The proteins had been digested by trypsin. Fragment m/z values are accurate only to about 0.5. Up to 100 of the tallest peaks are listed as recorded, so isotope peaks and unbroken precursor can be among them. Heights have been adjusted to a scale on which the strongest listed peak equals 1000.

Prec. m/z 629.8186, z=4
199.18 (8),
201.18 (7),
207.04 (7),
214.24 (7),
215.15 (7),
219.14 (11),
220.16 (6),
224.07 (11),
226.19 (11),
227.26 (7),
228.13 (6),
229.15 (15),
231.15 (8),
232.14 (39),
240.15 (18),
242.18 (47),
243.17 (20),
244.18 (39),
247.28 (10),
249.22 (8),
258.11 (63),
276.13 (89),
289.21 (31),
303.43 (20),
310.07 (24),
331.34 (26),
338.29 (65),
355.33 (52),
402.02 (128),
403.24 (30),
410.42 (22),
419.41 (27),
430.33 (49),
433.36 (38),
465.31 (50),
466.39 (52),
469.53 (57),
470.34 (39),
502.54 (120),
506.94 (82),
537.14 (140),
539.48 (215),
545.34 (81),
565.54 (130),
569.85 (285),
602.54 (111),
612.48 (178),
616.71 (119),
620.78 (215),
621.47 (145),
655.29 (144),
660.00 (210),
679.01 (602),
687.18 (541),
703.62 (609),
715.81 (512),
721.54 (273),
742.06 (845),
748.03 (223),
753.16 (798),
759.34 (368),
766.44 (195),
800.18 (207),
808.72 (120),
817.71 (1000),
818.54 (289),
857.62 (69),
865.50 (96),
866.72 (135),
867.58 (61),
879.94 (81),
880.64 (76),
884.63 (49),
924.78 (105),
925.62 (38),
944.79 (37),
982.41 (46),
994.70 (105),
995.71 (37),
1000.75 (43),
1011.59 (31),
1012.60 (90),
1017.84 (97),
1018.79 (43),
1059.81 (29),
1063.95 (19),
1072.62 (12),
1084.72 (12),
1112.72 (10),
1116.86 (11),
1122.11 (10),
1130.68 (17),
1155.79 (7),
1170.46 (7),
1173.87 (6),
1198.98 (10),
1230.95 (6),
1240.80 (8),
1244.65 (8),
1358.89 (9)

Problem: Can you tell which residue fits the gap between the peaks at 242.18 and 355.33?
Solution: The gap is 113.15, which matches leucine or isoleucine (L/I), residue mass 113.08.

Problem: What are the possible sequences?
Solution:
* QLLQADDVEVSDAHYTIVKDEK: 0.99

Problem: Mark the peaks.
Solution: 242.18 [b2], 258.11 [y2-H2O], 276.13 [y2], 338.29 [b3-NH3], 355.33 [b3], 465.31 [b4-H2O], 466.39 [b4-NH3], 469.53 [y12+++], 502.54 [y13+++], 506.94 [b9++], 545.34 [y14+++], 602.54 [y10++], 616.71 [y16+++], 655.29 [y17+++], 660.00 [y11++], 679.01 [y18+++], 703.62 [y12++], 721.54 [y19+++], 748.03 [b20+++], 753.16 [y13++], 759.34 [y20+++], 766.44 [b7-H2O], 817.71 [y14++], 865.50 [b8-H2O], 924.78 [y16++], 1012.60 [b9], 1017.84 [y18++]

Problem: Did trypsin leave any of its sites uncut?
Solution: Missed after K19; count 1.

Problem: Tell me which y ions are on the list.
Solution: y2, y10, y11, y12, y13, y14, y16, y17, y18, y19 and y20.

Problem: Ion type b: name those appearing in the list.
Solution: b2, b3, b9 and b20.

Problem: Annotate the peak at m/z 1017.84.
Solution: For m/z 1017.84, the assignment is y18++: the last 18 residues (ADDVEVSDAHYTIVKDEK), charge 2+.